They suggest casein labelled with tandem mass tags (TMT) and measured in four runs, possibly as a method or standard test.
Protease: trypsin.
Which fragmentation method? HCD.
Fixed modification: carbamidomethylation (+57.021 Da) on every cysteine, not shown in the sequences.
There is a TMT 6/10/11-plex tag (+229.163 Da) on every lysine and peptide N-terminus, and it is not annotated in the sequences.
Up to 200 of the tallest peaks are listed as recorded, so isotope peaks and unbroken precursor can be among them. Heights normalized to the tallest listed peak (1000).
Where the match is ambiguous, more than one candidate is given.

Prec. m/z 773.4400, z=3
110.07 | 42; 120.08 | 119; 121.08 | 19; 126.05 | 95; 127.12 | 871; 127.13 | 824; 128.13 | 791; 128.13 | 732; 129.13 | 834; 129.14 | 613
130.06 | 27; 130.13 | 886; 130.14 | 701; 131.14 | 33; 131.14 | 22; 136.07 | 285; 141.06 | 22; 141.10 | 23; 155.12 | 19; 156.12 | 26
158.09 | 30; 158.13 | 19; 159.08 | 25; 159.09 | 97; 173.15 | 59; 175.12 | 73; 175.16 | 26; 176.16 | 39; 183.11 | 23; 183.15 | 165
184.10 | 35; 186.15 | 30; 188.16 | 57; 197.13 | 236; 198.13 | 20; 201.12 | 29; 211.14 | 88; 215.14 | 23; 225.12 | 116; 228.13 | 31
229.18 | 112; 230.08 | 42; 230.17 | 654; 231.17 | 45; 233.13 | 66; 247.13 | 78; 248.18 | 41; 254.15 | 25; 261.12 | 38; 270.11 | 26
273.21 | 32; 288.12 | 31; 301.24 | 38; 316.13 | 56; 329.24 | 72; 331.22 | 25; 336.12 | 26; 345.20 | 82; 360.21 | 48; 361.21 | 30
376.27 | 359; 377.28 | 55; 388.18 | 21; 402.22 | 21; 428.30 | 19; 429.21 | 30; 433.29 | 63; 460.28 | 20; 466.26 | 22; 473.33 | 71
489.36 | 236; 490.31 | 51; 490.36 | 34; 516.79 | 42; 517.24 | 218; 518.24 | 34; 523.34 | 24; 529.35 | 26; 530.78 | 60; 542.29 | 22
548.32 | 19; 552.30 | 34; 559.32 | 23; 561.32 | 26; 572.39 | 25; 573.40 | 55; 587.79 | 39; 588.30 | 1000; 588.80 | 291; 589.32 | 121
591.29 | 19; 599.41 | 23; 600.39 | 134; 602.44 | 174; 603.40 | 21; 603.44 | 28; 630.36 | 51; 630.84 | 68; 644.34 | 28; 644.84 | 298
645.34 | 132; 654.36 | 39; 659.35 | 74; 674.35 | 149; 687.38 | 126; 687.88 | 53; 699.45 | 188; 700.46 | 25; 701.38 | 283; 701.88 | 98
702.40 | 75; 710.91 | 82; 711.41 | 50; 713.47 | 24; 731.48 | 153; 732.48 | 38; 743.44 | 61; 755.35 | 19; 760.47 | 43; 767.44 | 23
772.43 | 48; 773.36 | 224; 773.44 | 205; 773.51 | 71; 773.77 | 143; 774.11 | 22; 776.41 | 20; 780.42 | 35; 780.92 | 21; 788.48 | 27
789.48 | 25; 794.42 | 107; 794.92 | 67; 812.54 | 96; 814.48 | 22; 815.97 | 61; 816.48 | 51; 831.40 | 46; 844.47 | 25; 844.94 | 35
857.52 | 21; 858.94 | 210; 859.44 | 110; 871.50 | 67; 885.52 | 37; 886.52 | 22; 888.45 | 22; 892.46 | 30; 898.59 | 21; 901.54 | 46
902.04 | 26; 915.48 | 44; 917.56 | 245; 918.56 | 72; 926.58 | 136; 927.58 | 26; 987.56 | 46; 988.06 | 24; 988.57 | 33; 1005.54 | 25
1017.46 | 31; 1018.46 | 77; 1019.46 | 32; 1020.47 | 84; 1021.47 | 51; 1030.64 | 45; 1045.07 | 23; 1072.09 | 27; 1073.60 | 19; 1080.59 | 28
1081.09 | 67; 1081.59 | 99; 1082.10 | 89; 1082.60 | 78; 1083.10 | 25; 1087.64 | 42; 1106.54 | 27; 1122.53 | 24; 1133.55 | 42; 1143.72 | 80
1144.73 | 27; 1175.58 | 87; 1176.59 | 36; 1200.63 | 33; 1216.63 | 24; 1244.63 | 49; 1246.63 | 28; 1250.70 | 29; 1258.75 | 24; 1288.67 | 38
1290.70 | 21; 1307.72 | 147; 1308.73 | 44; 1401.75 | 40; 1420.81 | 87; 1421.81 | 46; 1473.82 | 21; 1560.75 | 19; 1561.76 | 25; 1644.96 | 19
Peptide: N(+0.98)GDGKEDLIWEILK [99%]
Modifications: deamidation on N1
Theoretical neutral mass: 2317.3138 Da
Precursor error: -6.7 ppm
Matched intensity: 64%
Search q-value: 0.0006
Annotation: {"127.12": "tag reporter", "127.13": "tag reporter", "128.13": "tag reporter", "128.13": "tag reporter", "129.13": "tag reporter", "129.14": "tag reporter", "130.13": "tag reporter", "130.14": "tag reporter", "131.14": "tag reporter", "131.14": "tag reporter", "159.09": "immonium W", "230.08": "GDG internal", "230.17": "cleaved tag", "231.17": "cleaved tag M+1", "316.13": "WE internal", "345.20": "b1+", "376.27": "y1+", "377.28": "y1+ M+1", "402.22": "b2+", "429.21": "IWE internal", "466.26": "b5++", "489.36": "y2+", "490.36": "y2+ M+1", "517.24": "b3+", "518.24": "b3+ M+1", "530.78": "b6++", "542.29": "LIWE internal", "588.30": "b7++", "588.80": "b7++ M+1", "602.44": "y3+", "603.44": "y3+ M+1", "644.84": "b8++", "645.34": "b8++ M+1", "659.35": "DGKE internal", "701.38": "b9++", "701.88": "b9++ M+1", "713.47": "y4-H2O+", "731.48": "y4+", "732.48": "y4+ M+1", "773.44": "p+++", "773.77": "p+++ M+1", "774.11": "p+++ M+2", "794.42": "b10++", "794.92": "b10++ M+1", "858.94": "b11++", "859.44": "b11++ M+1", "901.54": "y11++", "902.04": "y11++ M+1", "915.48": "b12++", "917.56": "y5+", "918.56": "y5+ M+1", "987.56": "y13++", "988.06": "y13++ M+1", "1030.64": "y6+", "1143.72": "y7+", "1144.73": "y7+ M+1", "1175.58": "b7+", "1176.59": "b7+ M+1", "1258.75": "y8+", "1288.67": "b8+", "1401.75": "b9+"}